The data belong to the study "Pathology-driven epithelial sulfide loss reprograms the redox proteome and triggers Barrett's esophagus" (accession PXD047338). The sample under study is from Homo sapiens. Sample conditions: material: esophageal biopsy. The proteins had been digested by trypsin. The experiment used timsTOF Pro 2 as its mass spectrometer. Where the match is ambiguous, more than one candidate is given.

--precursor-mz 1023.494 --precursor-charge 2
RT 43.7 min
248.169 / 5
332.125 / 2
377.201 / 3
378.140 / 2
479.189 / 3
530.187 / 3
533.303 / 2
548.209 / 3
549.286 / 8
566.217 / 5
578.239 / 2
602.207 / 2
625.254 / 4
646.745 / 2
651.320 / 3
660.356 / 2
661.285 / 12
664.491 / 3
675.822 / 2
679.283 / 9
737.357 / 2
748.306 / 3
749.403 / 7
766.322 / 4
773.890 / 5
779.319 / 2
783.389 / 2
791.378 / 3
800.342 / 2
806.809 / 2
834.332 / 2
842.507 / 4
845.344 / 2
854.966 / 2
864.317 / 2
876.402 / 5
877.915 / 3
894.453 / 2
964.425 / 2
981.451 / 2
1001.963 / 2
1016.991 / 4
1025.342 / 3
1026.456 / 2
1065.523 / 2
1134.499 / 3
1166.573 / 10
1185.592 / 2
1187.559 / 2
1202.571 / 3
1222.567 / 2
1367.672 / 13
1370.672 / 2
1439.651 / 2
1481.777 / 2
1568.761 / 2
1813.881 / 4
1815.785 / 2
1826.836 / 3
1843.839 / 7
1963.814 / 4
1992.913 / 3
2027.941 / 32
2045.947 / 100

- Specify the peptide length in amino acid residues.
  The peptide is 19 residues long.

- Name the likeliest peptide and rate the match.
  * TTM[Oxidation]ESISNTSTQSLTAETK (probable, 90%)

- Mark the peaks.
  332.125 b3-18; 377.201 y3; 479.189 b4; 548.209 b5-18; 549.286 y5; 566.217 b5; 661.285 b6-18; 675.822 y13-17^2+; 748.306 b7-18; 749.403 y7; 766.322 b7; 964.425 y18-17^2+; 1065.523 y10; 1166.573 y11; 1367.672 y13; 1826.836 y17-17; 1843.839 y17; 2045.947 precursor

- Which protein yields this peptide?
  TATA element modulatory factor (TMF1, P82094), residues 205 to 223.